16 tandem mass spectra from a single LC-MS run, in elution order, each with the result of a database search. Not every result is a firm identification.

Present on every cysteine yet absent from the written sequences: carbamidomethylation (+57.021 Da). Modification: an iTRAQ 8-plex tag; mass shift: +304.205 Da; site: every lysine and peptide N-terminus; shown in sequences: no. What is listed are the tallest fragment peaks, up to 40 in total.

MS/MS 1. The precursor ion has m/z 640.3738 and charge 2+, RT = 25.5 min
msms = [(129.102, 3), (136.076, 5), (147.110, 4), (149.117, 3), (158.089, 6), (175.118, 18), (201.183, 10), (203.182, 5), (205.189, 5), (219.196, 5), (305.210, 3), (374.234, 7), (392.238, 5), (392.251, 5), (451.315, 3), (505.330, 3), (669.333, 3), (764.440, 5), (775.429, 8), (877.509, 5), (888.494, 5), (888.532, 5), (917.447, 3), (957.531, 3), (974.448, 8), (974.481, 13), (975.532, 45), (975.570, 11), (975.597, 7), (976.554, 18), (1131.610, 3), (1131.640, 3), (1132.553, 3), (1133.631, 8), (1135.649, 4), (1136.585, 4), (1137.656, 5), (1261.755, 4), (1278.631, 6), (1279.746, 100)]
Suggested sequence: SISTALVER, highly likely
Share of listed intensity explained: 40% | From protein: Very long-chain specific acyl-CoA dehydrogenase, mitochondrial (ACADVL, A0ABI7XNW4) | Precursor neutral mass: 1278.733 Da
Ions assigned: y1 = 175.118, cleaved tag = 305.210, b1 = 392.251, b2 = 505.330, b5 = 764.440, y7 = 775.429, y8 = 888.532, precursor = 1279.746

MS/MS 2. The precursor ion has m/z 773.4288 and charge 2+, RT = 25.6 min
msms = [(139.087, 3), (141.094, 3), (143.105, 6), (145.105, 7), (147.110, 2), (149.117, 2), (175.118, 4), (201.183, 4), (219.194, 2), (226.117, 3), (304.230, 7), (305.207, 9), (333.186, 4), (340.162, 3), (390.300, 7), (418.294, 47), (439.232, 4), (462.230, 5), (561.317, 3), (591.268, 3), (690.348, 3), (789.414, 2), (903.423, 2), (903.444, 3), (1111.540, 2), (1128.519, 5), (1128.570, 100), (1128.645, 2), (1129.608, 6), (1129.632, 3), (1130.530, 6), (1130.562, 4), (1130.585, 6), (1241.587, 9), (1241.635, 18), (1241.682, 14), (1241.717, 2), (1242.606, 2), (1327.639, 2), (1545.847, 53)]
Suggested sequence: LPQNVVEESAR, almost certain
Share of listed intensity explained: 64% | From protein: Alpha-2-macroglobulin (A2M, A0ABI7YCN6) | Precursor neutral mass: 1544.843 Da
Ions assigned: y1 = 175.118, internal-PQ = 226.117, y3 = 333.186, internal-PQN = 340.162, a1 = 390.300, b1 = 418.294, y4 = 462.230, y5 = 591.268, y6 = 690.348, y7 = 789.414, y8 = 903.444, y10-NH3 = 1111.540, y10 = 1128.570, precursor = 1545.847

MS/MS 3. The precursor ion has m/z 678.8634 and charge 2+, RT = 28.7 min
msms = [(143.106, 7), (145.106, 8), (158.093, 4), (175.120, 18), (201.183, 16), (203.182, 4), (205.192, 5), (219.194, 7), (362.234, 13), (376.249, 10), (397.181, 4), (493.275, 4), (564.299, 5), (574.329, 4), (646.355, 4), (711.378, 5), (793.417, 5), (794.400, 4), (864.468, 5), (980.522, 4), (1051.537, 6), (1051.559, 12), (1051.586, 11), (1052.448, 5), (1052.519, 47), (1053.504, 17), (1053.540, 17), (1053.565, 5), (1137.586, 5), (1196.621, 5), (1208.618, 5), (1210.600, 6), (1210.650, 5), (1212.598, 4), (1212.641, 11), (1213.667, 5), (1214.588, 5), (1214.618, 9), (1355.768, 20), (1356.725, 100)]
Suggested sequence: GMAFTLQER, highly likely
Share of listed intensity explained: 37% | From protein: Malic enzyme (ME2, A0ABI7XCF1) | Precursor neutral mass: 1355.712 Da
Ions assigned: y1-NH3 = 158.093, y1 = 175.120, b1 = 362.234, b2 = 493.275, y5 = 646.355, b4 = 711.378, y6 = 793.417, y7 = 864.468, b7 = 1053.565, precursor = 1356.725

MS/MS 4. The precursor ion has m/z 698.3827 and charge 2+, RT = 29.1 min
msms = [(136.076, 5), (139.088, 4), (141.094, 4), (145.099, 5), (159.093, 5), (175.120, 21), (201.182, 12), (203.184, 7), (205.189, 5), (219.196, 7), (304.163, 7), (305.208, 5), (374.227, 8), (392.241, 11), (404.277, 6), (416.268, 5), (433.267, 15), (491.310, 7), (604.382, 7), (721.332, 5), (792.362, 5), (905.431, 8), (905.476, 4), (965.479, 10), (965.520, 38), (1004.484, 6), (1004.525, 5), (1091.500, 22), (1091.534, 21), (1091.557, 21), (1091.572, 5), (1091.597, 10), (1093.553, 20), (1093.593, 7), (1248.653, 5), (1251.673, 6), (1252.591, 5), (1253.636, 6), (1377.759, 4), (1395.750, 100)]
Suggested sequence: SVLASASWDR, highly likely
Share of listed intensity explained: 36% | From protein: PWP2 small subunit processome component (PWP2, A0ABI7YXD3) | Precursor neutral mass: 1394.751 Da
Ions assigned: immonium W = 159.093, y1 = 175.120, b1 = 392.241, b2 = 491.310, y6 = 721.332, y7 = 792.362, y8 = 905.431, y9 = 1004.525, precursor = 1395.750

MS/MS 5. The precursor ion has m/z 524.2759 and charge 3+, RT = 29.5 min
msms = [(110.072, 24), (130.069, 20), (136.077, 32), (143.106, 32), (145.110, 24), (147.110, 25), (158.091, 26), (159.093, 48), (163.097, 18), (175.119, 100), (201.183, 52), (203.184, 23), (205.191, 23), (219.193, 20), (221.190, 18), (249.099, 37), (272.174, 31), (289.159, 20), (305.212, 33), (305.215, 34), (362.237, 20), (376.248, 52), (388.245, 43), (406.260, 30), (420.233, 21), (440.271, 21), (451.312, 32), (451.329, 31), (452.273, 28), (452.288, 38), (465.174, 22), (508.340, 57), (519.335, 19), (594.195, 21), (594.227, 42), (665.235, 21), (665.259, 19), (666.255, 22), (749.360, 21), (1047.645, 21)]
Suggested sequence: TGFSFPTQEPR, highly likely
Share of listed intensity explained: 18% | From protein: Sorbin and SH3 domain containing 3 (SORBS3, A0ABI8A3M1) | Precursor neutral mass: 1569.806 Da
Ions assigned: y1-NH3 = 158.091, y1 = 175.119, y2 = 272.174, cleaved tag = 305.212, b1 = 406.260

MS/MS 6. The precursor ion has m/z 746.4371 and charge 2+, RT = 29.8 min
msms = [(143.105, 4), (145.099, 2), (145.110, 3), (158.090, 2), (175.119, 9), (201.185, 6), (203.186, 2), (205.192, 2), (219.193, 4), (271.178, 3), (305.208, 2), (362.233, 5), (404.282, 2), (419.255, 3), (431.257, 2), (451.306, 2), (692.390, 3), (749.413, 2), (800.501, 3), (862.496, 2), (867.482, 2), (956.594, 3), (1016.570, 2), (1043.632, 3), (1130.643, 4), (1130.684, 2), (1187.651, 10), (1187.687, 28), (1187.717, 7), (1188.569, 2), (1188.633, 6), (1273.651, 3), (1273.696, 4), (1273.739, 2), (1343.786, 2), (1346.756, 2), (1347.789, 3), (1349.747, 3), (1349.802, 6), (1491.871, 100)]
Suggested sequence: GSSGVGLTAAVLR, almost certain
Share of listed intensity explained: 17% | From protein: DNA replication licensing factor MCM7 (MCM7, A0ABI7W5K8) | Precursor neutral mass: 1490.860 Da
Ions assigned: y1-NH3 = 158.090, y1 = 175.119, y2-NH3 = 271.178, b1 = 362.233, b2-H2O = 431.257, b5 = 692.390, b6 = 749.413, y8 = 800.501, b7 = 862.496, y10 = 956.594, b9-H2O = 1016.570, y11 = 1043.632, y12 = 1130.643

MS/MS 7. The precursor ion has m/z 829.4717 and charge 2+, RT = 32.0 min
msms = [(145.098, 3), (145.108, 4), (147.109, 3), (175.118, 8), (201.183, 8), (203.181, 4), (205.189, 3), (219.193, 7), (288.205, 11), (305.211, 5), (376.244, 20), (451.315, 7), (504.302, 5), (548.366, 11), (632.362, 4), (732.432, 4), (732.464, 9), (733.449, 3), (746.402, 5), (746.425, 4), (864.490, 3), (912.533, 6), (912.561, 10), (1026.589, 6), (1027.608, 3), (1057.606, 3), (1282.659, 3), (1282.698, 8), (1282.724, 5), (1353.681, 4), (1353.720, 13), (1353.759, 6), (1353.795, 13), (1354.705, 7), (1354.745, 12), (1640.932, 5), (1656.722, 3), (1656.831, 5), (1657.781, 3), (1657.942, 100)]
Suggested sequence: AQQNPTLLAELR, highly likely
Share of listed intensity explained: 56% | From protein: ZZ-type domain-containing protein (DTNA, A0ABI7XIL1) | Precursor neutral mass: 1656.929 Da
Ions assigned: y1 = 175.118, y2 = 288.205, cleaved tag = 305.211, b1 = 376.244, b2 = 504.302, b3 = 632.362, b4 = 746.402, y8 = 912.561, y9 = 1026.589, b7 = 1057.606, y11 = 1282.724, b10-NH3 = 1353.720, precursor = 1657.942

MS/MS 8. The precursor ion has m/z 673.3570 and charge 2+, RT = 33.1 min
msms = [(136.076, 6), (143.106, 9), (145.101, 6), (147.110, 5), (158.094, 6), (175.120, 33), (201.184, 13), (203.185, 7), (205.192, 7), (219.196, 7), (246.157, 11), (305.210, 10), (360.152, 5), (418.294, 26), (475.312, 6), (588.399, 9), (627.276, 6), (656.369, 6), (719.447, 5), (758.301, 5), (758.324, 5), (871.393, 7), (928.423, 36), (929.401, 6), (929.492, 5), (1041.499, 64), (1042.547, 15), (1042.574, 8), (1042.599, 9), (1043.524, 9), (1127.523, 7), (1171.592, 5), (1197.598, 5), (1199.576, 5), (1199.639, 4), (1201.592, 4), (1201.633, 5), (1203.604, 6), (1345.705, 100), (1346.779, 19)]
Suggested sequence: LGLMSYSDR, almost certain
Share of listed intensity explained: 52% | From protein: VWFA domain-containing protein (COL6A6, A0ABI7ZNB0) | Precursor neutral mass: 1344.699 Da
Ions assigned: immonium Y = 136.076, y1-NH3 = 158.094, y1 = 175.120, cleaved tag = 305.210, y3-NH3 = 360.152, b1 = 418.294, b2 = 475.312, b3 = 588.399, y5 = 627.276, b4 = 719.447, y6 = 758.324, y7 = 871.393, y8 = 928.423, b8 = 1171.592, precursor = 1345.705

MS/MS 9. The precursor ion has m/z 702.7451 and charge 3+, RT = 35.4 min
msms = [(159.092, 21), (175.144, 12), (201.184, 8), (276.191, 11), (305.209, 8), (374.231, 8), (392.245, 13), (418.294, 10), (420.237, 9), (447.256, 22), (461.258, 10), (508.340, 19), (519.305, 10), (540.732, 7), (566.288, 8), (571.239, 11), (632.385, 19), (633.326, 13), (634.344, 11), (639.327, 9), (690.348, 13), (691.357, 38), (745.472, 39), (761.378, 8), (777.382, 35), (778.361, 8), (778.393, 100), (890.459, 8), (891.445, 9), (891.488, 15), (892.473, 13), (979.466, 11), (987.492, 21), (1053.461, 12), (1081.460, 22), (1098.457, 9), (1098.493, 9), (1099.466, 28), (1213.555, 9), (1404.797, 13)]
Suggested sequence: DVLLPQETDVALGK, highly likely
Share of listed intensity explained: 18% | From protein: Microtubule-associated protein (MAP4, A0ABI8AQJ9) | Precursor neutral mass: 2105.213 Da
Ions assigned: cleaved tag = 305.209, a1 = 392.245, b1 = 420.237, y2 = 508.340, b2 = 519.305, b3 = 632.385, b4 = 745.472

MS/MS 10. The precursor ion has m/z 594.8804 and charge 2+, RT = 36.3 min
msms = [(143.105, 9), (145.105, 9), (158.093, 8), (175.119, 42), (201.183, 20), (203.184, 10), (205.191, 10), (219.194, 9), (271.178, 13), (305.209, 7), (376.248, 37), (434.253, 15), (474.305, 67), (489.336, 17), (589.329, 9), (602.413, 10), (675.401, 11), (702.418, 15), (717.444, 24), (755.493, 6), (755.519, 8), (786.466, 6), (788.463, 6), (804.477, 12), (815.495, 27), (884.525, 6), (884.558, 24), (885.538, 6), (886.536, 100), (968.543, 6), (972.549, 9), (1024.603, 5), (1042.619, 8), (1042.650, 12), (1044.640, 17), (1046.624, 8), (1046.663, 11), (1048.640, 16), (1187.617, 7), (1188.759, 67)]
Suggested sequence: EIQILLR, highly likely / ELQLLLR, less likely
I/L variants: identical fragment masses.
Share of listed intensity explained: 24% | Precursor neutral mass: 1187.746 Da
Ions assigned (first sequence): y1-NH3 = 158.093, y1 = 175.119, y2-NH3 = 271.178, b1 = 434.253, b3 = 675.401, y6 = 755.519, b5-NH3 = 884.525, precursor = 1188.759

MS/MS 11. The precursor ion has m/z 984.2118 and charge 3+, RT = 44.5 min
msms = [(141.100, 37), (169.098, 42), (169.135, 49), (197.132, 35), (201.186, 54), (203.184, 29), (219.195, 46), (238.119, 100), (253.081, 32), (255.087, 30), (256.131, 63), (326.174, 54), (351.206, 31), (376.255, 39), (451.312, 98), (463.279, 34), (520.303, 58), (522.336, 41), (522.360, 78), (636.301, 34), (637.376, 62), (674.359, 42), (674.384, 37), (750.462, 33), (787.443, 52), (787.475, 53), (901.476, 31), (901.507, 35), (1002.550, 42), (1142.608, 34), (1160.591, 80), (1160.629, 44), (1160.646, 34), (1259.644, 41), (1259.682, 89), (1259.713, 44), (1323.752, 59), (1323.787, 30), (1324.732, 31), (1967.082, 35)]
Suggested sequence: ASGPGLNTTGVPASLPVEFTIDAK, almost certain
Share of listed intensity explained: 56% | From protein: Calponin-homology (CH) domain-containing protein (FLNA, A0ABI7VSR4) | Precursor neutral mass: 2949.614 Da
Ions assigned: internal-PA = 169.098, internal-PAS-H2O = 238.119, internal-PAS = 256.131, internal-PVE = 326.174, b1 = 376.255, y1 = 451.312, b2 = 463.279, b3 = 520.303, y2 = 522.360, y3 = 637.376, b5 = 674.384, y4 = 750.462, b6 = 787.475, b7 = 901.507, b8 = 1002.550, b10-H2O = 1142.608, b10 = 1160.629, b11 = 1259.682, y9 = 1323.752

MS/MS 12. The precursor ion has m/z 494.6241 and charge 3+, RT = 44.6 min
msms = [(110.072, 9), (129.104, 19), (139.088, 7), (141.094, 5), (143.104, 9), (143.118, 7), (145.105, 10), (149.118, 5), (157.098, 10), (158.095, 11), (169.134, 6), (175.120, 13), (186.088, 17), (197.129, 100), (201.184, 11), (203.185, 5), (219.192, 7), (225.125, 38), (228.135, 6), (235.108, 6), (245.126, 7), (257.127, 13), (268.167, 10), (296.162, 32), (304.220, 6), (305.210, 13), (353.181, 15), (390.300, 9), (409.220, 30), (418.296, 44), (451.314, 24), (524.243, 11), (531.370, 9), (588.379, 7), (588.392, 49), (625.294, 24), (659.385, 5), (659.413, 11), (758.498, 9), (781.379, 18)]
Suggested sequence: LLGLGVTDFSR, almost certain
Share of listed intensity explained: 38% | From protein: Myosin heavy chain 14 (MYH14, A0ABI8A7B1) | Precursor neutral mass: 1480.850 Da
Ions assigned: y1-NH3 = 158.095, y1 = 175.120, internal-GLG = 228.135, y2-NH3 = 245.126, cleaved tag = 305.210, a1 = 390.300, y3 = 409.220, b1 = 418.296, y4 = 524.243, b3 = 588.392, y5 = 625.294, b5 = 758.498, y7 = 781.379

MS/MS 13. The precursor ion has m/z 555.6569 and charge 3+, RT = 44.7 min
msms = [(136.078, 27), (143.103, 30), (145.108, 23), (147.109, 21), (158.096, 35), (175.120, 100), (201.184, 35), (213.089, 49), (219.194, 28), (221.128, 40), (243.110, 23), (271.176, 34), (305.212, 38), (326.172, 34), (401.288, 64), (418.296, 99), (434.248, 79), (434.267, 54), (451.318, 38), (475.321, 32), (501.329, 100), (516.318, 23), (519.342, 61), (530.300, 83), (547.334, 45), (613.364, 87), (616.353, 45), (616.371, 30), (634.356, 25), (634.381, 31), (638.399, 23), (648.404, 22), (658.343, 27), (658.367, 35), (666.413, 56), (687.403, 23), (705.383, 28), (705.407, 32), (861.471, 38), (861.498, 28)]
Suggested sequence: ELSAVTFPDIIR, highly likely
Share of listed intensity explained: 43% | From protein: Signal transducer and activator of transcription (STAT1, A0ABI7ZKF4) | Precursor neutral mass: 1663.949 Da
Ions assigned: y1 = 175.120, y2-NH3 = 271.176, cleaved tag = 305.212, internal-PDI = 326.172, y3 = 401.288, b1 = 434.248, y4 = 516.318, a2 = 519.342, b2 = 547.334, y5 = 613.364, y11^2 = 616.353, b3 = 634.381, b4-H2O = 687.403, b4 = 705.407, y7 = 861.471

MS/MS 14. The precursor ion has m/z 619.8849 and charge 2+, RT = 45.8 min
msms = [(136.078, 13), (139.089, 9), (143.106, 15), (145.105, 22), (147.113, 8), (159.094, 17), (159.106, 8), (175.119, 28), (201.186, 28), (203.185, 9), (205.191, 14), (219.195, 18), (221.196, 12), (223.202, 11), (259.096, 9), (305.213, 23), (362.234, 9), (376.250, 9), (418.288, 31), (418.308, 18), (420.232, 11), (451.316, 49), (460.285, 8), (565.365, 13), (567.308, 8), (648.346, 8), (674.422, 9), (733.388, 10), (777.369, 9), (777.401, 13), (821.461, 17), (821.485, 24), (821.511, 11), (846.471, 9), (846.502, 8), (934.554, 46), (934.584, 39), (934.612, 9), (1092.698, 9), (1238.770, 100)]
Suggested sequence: LFTLTALR, highly likely
Share of listed intensity explained: 29% | From protein: glutamine--tRNA ligase (QARS1, A0ABI8ASW9) | Precursor neutral mass: 1237.755 Da
Ions assigned: y1 = 175.119, cleaved tag = 305.213, y4 = 460.285, b2 = 565.365, y6 = 674.422, y7 = 821.485, precursor = 1238.770

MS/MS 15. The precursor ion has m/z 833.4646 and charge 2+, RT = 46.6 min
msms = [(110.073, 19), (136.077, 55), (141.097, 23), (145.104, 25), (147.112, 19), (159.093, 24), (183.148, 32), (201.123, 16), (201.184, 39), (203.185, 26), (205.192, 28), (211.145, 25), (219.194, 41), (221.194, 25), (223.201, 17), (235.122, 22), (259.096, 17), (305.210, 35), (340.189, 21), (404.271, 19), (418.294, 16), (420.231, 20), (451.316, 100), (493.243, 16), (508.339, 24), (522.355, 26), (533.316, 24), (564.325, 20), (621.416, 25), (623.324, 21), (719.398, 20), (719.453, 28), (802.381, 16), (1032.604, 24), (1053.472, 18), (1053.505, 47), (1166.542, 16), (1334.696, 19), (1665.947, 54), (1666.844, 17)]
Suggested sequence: VLSFIPPDGNFR, about even
Precursor neutral mass: 1664.915 Da
Ions assigned: cleaved tag = 305.210, y4 = 493.243, y11-NH3^2 = 623.324, y7 = 802.381

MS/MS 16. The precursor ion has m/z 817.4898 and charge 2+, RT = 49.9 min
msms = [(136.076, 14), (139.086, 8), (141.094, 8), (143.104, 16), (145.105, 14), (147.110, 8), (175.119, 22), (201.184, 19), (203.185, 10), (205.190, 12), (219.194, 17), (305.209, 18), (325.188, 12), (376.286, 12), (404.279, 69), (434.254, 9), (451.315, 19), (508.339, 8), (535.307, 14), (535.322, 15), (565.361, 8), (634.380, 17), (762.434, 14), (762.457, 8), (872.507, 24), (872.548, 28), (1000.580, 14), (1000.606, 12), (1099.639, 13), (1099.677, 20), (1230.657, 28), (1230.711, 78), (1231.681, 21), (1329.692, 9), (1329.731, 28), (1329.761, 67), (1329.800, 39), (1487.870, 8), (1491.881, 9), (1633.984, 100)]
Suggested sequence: VMVQPINLIFR, almost certain
Share of listed intensity explained: 45% | From protein: Small nuclear ribonucleoprotein E (SNRPE, A0ABI7YWN8) | Precursor neutral mass: 1632.965 Da
Ions assigned: y1 = 175.119, internal-VQP = 325.188, a1 = 376.286, b1 = 404.279, b2 = 535.322, b3 = 634.380, b4 = 762.457, y7 = 872.548, y8 = 1000.606, y9 = 1099.677, y10 = 1230.711, precursor = 1633.984

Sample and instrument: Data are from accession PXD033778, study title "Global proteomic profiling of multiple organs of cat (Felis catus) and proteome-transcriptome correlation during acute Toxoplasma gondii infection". Sample from Felis catus. The sample: time: 7 days post-infection. enzyme=trypsin. The instrument used was TripleTOF 5600.